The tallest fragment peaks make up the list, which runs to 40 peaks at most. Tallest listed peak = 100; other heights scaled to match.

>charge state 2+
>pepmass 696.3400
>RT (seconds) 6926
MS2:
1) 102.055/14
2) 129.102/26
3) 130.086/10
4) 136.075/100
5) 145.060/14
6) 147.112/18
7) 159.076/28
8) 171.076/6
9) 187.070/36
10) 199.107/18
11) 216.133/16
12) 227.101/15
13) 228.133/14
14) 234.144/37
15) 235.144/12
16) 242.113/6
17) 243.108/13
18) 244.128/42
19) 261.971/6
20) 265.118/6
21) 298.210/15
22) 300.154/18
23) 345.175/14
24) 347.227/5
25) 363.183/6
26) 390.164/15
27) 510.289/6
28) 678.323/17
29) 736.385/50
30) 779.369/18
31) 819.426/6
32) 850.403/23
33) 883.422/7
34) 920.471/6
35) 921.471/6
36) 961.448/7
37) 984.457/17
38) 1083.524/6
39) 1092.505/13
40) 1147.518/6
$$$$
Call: DALNQATSQ(+0.98)VESK
How sure: 90%
PTMs: deamidation on Q9
Intensity explained: 45%
Source protein: Ribosome-binding protein 1 (RRBP1, Q9P2E9)
Protein positions: 807-819
Order not fixed by the main ion series: D1-A2, N4-Q5, S8-V10
Assigned peaks: imm(E) at 102.055; y1-H2O at 129.102; y1-NH3 at 130.086; y1 at 147.112; a2 at 159.076; b2 at 187.070; y2-H2O at 216.133; y2 at 234.144; y2 M+1 at 235.144; b3 at 300.154; y3-H2O at 345.175; y3 at 363.183; y6 at 678.323; y7 at 779.369; y8 at 850.403; y9-NH3 at 961.448; y10 at 1092.505

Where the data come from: Sample source (organism): Homo sapiens. The sample: material: eutopic endometrial stromal cells; clinical group: control (no endometriosis); method: SILAC spike-in standard, Q Exactive LC-MS/MS. The sample was digested using trypsin. Fragmentation method: HCD.